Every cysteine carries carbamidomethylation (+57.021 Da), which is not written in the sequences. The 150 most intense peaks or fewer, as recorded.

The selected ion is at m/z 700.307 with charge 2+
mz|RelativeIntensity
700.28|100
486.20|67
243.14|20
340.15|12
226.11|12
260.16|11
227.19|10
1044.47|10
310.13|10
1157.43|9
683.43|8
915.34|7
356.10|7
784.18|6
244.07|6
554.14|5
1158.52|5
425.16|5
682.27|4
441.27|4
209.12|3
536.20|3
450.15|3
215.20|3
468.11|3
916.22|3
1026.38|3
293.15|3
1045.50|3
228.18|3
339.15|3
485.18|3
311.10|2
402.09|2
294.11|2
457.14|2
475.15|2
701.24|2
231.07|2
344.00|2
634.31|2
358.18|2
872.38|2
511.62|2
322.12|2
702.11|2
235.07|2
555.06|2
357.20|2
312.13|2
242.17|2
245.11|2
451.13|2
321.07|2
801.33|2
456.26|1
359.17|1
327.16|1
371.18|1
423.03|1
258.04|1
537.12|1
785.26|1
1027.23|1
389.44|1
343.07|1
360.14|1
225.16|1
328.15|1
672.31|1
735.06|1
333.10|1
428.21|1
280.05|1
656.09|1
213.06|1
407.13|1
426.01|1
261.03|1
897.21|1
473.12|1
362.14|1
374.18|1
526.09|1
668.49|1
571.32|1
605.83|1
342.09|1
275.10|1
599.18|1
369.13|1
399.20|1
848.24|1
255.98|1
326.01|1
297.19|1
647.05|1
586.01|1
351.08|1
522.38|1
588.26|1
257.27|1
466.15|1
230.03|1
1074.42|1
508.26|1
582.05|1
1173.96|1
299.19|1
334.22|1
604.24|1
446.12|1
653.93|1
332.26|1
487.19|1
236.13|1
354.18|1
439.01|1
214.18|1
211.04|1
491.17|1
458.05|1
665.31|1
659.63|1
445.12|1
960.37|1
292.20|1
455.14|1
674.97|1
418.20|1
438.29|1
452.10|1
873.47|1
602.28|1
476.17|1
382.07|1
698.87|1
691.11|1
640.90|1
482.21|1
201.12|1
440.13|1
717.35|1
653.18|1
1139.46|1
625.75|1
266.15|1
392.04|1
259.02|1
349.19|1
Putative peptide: NQLEMTEEDYK
ID confidence: secure
Molecular formula: C58H90N14O24S | Calculated mass: 1398.5973 Da | Intensity explained: 28% | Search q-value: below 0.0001 | Organism: Bacillus subtilis | Precursor neutral mass: 1398.599 Da
Matched peaks: 215.20 [a2], 226.11 [b2-NH3], 243.14 [b2], 293.15 [y2-NH3], 310.13 [y2], 339.15 [b3-NH3], 356.10 [b3], 357.20 [b3 M+1], 425.16 [y3], 426.01 [y3 M+1], 457.14 [a4], 468.11 [b4-NH3], 485.18 [b4], 536.20 [y4-H2O], 537.12 [y4-H2O M+1], 554.14 [y4], 555.06 [y4 M+1], 683.43 [y5], 784.18 [y6], 785.26 [y6 M+1], 915.34 [y7], 916.22 [y7 M+1], 1026.38 [y8-H2O], 1027.23 [y8-H2O M+1], 1044.47 [y8], 1045.50 [y8 M+1], 1157.43 [y9], 1158.52 [y9 M+1]

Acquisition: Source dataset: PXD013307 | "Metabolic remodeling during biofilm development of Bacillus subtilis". Sample source (organism): Bacillus subtilis subsp. subtilis NCIB 3610 = ATCC 6051 = DSM 10. Experimental condition: strain: NCIB 3610; material: pellicle biofilm cells; time: 28 h. Peptides were produced with trypsin as the protease. Acquired with HCD fragmentation. Fragment tolerance: 0.5 m/z.